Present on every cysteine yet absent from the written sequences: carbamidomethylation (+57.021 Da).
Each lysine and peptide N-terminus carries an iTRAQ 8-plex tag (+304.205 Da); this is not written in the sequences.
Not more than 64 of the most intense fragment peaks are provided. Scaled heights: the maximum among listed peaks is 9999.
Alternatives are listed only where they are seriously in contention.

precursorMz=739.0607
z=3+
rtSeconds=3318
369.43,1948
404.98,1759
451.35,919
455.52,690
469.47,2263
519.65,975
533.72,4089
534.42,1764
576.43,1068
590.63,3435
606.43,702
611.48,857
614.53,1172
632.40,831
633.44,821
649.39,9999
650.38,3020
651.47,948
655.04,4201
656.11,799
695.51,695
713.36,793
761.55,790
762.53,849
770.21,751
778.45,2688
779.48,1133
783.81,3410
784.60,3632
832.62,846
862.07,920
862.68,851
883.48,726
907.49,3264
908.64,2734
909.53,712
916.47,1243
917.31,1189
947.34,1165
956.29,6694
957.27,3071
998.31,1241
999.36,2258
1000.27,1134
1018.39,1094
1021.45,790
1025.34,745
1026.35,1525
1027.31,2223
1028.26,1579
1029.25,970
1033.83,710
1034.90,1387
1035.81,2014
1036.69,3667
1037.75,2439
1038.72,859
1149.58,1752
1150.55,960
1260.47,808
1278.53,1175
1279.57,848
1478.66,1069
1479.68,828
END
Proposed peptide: KAEELEEEPFTER
Confidence: confident, 99%
Other possibilities: none in contention
Modifications: only the fixed ones; Precursor mass error: -1.2 ppm; Bond coverage: 11 of 12; Observed mass: 2214.160 Da; Residues the ladder does not order: F10-T11
Peak identities:
b1^2: 369.43
b2^2: 404.98
b3^2: 469.47
b4^2: 533.72
b5^2: 590.63
y5-NH3: 632.40
y5: 649.39
y5 iso1: 650.38
b6^2: 655.04
y11-H2O^2: 695.51
y6-NH3: 761.55
y6: 778.45
y6 iso1: 779.48
b8^2: 783.81
b9^2: 832.62
y7: 907.49
b11^2: 956.29
b12^2: 1021.45
y8: 1036.69
y8 iso1: 1037.75
y9: 1149.58
y9 iso1: 1150.55
y10: 1278.53
y10 iso1: 1279.57
y12: 1478.66
y12 iso1: 1479.68

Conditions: The sample was obtained from Rattus rattus. Sample details: material: INS-1E insulinoma cells; strain: INS-1E. The enzyme used for digestion was trypsin. MS instrument: LTQ Orbitrap Velos | fragmentation: CID. Fragment m/z values are accurate only to about 0.5.